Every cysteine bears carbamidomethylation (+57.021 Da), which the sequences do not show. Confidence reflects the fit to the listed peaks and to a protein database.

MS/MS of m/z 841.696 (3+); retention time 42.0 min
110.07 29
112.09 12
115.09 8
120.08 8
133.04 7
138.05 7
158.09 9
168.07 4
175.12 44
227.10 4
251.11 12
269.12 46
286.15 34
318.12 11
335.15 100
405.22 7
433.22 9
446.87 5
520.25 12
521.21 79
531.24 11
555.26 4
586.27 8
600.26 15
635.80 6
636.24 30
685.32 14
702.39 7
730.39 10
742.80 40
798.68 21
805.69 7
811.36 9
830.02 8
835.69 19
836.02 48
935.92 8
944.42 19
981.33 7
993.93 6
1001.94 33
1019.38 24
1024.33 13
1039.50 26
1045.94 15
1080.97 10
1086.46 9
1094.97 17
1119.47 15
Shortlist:
1) ERFPSLHGDCVALPNGDDGECR, carrying a sodium ion in place of a proton (+21.982 Da) at an undetermined site 40%
2) another sequence or form 60%
Fragment annotation: 110.07 is H immonium, 112.09 is R-NH3 immonium, 120.08 is F immonium, 133.04 is C(cam) immonium, 158.09 is y1-NH3, 175.12 is y1, 269.12 is b2-NH3, 286.15 is b2, 318.12 is y2-NH3, 335.15 is y2, 405.22 is a3, 433.22 is b3, 520.25 is b9++, 521.21 is y4, 600.26 is b10++, 636.24 is y5, 685.32 is b12++, 702.39 is a6, 730.39 is b6, 742.80 is y13++, 798.68 is y21+++, 835.69 is parent-H2O+++, 836.02 is parent-NH3+++, 935.92 is b17-NH3++, 944.42 is b17++, 1001.94 is b18++, 1024.33 is y9-NH3, 1039.50 is b9, 1045.94 is y19++, 1086.46 is b20-NH3++, 1094.97 is b20++, 1119.47 is y20++

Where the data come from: The specimen is from Mus musculus. Sample details: strain: CD1; material: plasma; extract: heparin-bound fraction; health: normal pancreas. Enzymatic digestion was performed using trypsin. Spectra from Q Exactive.